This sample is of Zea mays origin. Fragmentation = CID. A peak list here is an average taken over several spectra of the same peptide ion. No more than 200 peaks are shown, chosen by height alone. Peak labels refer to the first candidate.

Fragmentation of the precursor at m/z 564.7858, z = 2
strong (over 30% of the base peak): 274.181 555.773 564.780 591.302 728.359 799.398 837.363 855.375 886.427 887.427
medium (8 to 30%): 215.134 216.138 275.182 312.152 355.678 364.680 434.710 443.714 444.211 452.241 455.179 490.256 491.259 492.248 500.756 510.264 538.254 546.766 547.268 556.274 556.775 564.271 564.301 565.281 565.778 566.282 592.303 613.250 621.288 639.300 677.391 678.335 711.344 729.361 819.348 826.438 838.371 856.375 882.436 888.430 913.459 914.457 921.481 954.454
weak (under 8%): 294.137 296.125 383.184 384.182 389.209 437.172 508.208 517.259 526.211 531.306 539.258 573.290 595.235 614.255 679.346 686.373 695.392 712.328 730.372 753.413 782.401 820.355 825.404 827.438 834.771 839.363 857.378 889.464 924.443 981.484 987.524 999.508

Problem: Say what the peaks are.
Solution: 274.181 (y2 +VR); 389.209 (y3 +D); 490.256 (y4 +T); 591.302 (y5 +T); 728.359 (y6 +H); 364.680 (y6²⁺); 799.398 (y7 +A); 886.427 (y8 +S); 443.714 (y8²⁺); 999.508 (y9 +L); 538.254 (b5); 639.300 (b6 +T); 855.375 (b8 +TD); 573.290 (y5-H2O); 355.678 (y6-H2O²⁺); 434.710 (y8-H2O²⁺); 312.152 (b3-H2O); 383.184 (b4-H2O); 621.288 (b6-H2O); 837.363 (b8-H2O); 215.134 (a2); 510.264 (a5); 555.773 (precursor-H2O²⁺); 564.780 (precursor²⁺); 455.179 (internal HTTD); 275.182 (y2 M+1); 444.211 (y8²⁺ M+1); 491.259 (y4 M+1); 539.258 (b5 M+1); 556.274 (precursor-H2O²⁺ M+1); 565.281 (precursor²⁺ M+1); 565.778 (precursor²⁺ M+2); 566.282 (precursor²⁺ M+3); 592.303 (y5 M+1); 729.361 (y6 M+1); 730.372 (y6 M+2); 838.371 (b8-H2O M+1); 839.363 (b8-H2O M+2); 856.375 (b8 M+1); 857.378 (b8 M+2); 887.427 (y8 M+1); 888.430 (y8 M+2)

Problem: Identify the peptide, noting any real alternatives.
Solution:
- ELSAHTTDVR 0.99